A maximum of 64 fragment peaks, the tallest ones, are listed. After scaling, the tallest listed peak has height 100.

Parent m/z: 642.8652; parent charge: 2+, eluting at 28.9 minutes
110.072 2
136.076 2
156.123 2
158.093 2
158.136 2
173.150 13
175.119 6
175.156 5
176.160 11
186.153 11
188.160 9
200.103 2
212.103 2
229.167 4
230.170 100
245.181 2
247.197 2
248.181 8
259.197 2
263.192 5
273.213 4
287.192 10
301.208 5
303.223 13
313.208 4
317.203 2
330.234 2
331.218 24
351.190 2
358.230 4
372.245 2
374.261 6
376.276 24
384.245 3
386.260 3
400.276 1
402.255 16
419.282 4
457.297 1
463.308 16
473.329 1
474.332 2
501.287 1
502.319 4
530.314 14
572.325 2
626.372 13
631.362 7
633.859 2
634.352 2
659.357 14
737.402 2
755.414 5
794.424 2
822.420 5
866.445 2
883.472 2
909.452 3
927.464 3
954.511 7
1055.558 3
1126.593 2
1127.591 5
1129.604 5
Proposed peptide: (+229.16)-TAQEYSK(+229.16) [0.99]
Modifications: a TMT 6/10/11-plex tag on the N-terminus and a TMT 6/10/11-plex tag on K7
Calculated monoisotopic mass: 1283.7127 Da
Precursor mass error: +2.4 ppm
Measured neutral mass: 1283.716 Da
Identified fragments:
376.276 y1
463.308 y2
626.372 y3
755.414 y4
883.472 y5
954.511 y6
331.218 b1
402.255 b2
530.314 b3
659.357 b4
822.420 b5
909.452 b6
737.402 y4-H2O
866.445 y5-NH3
384.245 b2-H2O
303.223 a1
374.261 a2
502.319 a3
631.362 a4
794.424 a5
633.859 precursor-H2O++
634.352 precursor-NH3++
200.103 int AQ
136.076 Y immonium
230.170 cleaved tag

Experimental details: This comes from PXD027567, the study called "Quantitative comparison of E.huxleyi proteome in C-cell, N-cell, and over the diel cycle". The analysed material came from Emiliania huxleyi. Digestion of the proteins employed trypsin. Acquisition details: instrument Q Exactive HF, fragmentation HCD.